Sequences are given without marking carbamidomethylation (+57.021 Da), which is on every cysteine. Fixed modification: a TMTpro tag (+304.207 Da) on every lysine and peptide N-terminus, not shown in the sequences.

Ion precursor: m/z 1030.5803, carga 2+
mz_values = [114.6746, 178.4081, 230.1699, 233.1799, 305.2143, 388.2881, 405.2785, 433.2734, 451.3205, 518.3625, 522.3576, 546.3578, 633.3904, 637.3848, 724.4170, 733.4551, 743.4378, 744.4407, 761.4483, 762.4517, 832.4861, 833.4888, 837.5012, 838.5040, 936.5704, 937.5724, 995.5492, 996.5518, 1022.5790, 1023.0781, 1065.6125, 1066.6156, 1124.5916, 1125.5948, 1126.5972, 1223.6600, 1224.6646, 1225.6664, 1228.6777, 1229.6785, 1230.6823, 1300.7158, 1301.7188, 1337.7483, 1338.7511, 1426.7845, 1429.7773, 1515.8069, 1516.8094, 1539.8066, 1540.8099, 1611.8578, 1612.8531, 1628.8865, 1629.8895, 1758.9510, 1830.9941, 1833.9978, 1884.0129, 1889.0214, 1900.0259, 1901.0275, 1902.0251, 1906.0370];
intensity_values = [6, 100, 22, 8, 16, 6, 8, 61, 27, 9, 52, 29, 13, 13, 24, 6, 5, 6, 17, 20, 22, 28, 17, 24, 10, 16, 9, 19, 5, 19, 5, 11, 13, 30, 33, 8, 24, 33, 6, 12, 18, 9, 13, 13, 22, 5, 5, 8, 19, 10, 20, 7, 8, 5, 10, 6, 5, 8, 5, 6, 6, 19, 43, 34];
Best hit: QISQAYEVLSDAK, 99%
Precursor error: +0.7 ppm
Bonds covered: 12 of 12
Assigned peaks: 305.2143 = intact tag; 405.2785 = a1; 433.2734 = b1; 451.3205 = y1; 518.3625 = a2; 522.3576 = y2; 546.3578 = b2; 633.3904 = b3; 637.3848 = y3; 724.4170 = y4; 733.4551 = a4; 743.4378 = b4-H2O; 761.4483 = b4; 832.4861 = b5; 837.5012 = y5; 936.5704 = y6; 995.5492 = b6; 1065.6125 = y7; 1124.5916 = b7; 1223.6600 = b8; 1228.6777 = y8

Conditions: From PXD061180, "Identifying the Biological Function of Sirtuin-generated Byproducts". Source species: Homo sapiens. Conditions of this sample: strain: HCT116; material: cell lysate; extract: soluble fraction after 48-58 °C heat gradient; multiplexed treatments: water control, O-acetyl-ADP-ribose, ADP-ribose, nicotinamide, NAD, AMP (1 mM each). Protease: trypsin. MS/MS on Orbitrap Fusion Lumos, fragmentation by HCD.